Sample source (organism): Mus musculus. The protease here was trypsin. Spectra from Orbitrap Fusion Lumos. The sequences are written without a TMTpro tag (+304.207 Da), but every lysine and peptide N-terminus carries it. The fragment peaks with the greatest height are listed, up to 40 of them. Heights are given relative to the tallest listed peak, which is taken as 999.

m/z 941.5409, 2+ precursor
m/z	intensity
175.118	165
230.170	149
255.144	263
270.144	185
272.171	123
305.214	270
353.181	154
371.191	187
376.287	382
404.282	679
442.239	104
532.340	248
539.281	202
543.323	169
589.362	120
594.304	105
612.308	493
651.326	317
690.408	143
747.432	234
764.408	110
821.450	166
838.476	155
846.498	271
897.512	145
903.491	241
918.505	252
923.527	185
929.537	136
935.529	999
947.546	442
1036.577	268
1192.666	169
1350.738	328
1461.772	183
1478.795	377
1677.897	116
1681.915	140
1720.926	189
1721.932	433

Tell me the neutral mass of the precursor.
Neutral mass = 2 × (m/z − 1.00728) = 1881.067 Da.

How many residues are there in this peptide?
16 residues.

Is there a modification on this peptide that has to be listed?
Negative.

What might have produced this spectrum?
1. VQGTGVTPPPTPLGTR, 99%

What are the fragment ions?
175.12 y1; 305.21 whole tag; 376.29 a1; 404.28 b1; 532.34 b2; 543.32 y5; 589.36 b3; 690.41 b4; 747.43 b5; 821.45 y8-NH3; 838.48 y8; 846.50 b6; 918.51 y9-NH3; 929.54 b7-H2O; 935.53 y9; 947.55 b7; 1036.58 y10; 1192.67 y12; 1350.74 y14; 1461.77 y15-NH3; 1478.80 y15

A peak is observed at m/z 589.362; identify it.
m/z 589.362 represents b3, namely the first 3 residues (VQG), charge 1+.

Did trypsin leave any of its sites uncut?
None present.

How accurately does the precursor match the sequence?
Using the theoretical m/z of 941.5395, one obtains an error of +1.5 ppm.